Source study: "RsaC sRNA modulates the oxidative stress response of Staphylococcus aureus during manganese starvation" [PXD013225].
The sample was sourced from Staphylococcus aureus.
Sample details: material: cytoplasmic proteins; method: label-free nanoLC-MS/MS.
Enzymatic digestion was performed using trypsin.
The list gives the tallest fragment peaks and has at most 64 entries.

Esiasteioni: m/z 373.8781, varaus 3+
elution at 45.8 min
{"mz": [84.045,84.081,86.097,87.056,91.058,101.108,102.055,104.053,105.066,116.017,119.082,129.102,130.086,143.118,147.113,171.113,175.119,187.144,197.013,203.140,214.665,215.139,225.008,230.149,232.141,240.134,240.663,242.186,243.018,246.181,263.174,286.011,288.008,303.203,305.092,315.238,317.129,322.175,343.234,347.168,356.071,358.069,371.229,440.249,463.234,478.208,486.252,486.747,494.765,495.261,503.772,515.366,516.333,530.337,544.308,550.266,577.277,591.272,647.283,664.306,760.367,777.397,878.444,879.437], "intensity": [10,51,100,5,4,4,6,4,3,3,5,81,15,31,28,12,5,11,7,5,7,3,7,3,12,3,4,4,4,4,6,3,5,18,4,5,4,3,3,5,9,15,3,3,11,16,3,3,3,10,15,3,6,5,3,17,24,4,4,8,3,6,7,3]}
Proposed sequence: IKTLNSC[+57.0215]GVK - 0.99
Calculated mass: 1118.6118 Da
Backbone bonds with an ion: 9 of 9
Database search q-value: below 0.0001
Taxon: Staphylococcus aureus
Observed mass: 1118.612 Da
Order not shown by the fragments: none
Fragment assignments: [(84.081, "immonium K-NH3"), (86.097, "immonium L/I"), (87.056, "immonium N"), (101.108, "immonium K"), (129.102, "y1-H2O"), (130.086, "y1-NH3"), (147.113, "y1"), (242.186, "b2"), (246.181, "y2"), (303.203, "y3"), (305.092, "int SC[+57.0215]G"), (315.238, "a3"), (317.129, "int C[+57.0215]GV"), (343.234, "b3"), (463.234, "y4"), (494.765, "y9-H2O²⁺"), (495.261, "y9-NH3²⁺"), (503.772, "y9²⁺"), (550.266, "y5"), (647.283, "y6-NH3"), (664.306, "y6"), (760.367, "y7-NH3"), (777.397, "y7"), (878.444, "y8")]